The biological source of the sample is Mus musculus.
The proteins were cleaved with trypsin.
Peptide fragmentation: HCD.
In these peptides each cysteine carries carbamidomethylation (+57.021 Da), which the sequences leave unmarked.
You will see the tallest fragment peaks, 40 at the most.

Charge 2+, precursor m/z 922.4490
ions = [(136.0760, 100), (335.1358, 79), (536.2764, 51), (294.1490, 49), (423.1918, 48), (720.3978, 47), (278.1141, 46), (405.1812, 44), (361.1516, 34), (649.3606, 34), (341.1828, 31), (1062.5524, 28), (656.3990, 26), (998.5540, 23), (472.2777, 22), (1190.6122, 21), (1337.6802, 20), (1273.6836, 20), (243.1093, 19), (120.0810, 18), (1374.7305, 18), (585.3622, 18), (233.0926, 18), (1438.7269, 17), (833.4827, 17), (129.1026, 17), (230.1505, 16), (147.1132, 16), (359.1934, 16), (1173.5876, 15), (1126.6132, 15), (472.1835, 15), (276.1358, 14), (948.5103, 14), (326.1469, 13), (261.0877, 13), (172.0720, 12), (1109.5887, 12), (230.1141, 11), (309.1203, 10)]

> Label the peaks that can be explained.
120.0810 [imm. F], 129.1026 [y1-H2O], 136.0760 [imm. Y], 147.1132 [y1], 172.0720 [int. NG], 230.1141 [int. GAT], 230.1505 [y2-CH4SO], 243.1093 [int. QN], 261.0877 [b2-NH3], 276.1358 [y2-H2O], 278.1141 [b2], 294.1490 [y2], 335.1358 [b3], 359.1934 [y3-CH4SO], 405.1812 [y3-H2O], 423.1918 [y3], 472.2777 [y4-CH4SO], 536.2764 [y4], 585.3622 [y5-CH4SO], 649.3606 [y5], 656.3990 [y6-CH4SO], 720.3978 [y6], 833.4827 [y7], 948.5103 [y8], 998.5540 [y9-CH4SO], 1062.5524 [y9], 1126.6132 [y10-CH4SO], 1173.5876 [y10-NH3], 1190.6122 [y10], 1273.6836 [y11-CH4SO], 1337.6802 [y11], 1374.7305 [y12-CH4SO], 1438.7269 [y12]

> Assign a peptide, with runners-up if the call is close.
YNGATFQNDIALIEM[+15.9949]K (almost certain)